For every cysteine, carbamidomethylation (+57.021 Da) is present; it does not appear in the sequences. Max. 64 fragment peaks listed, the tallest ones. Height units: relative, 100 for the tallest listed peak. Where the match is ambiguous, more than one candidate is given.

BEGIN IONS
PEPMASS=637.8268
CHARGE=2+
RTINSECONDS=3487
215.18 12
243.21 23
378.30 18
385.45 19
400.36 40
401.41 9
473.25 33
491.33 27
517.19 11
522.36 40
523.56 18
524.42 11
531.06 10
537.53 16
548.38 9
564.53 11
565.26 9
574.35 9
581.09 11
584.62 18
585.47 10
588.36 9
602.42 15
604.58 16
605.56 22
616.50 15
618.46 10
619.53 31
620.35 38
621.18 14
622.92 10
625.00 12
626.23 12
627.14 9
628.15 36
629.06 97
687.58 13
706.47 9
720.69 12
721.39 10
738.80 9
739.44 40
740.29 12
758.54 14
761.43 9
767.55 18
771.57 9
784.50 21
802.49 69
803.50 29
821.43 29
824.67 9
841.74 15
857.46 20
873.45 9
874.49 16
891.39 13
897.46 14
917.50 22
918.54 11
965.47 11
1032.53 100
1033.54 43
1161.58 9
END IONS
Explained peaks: a2 (215.18), b2 (243.21), y4 (378.30), b4 (473.25), y5 (491.33), precursor-H2O++ (629.06), b7 or y8-H2O (784.50), y8 (802.49), y8 isotope (803.50), b8 (897.46), y9 (917.50), y9 isotope (918.54), y10 (1032.53), y10 isotope (1033.54), y11 (1161.58)
Best hit: IEDDPTIISGSK (99%)
Mods: none | Formula: C54H91N13O22 | Precursor error: -0.9 ppm | Share of listed intensity explained: 41% | Bond coverage: 6 of 11 | Species: Magallana gigas | Order not fixed by the main ion series: P5-I7, S9-K12

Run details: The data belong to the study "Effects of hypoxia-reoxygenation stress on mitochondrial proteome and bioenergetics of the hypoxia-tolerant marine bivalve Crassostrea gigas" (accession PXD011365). This sample is of Magallana gigas origin. Recorded for this sample: material: gill mitochondria; extract: phosphoprotein-enriched mitochondrial proteins. The protein sample was treated with trypsin for digestion. The technique used to fragment the peptides was CID. Expect fragment mass errors of up to 0.5 m/z.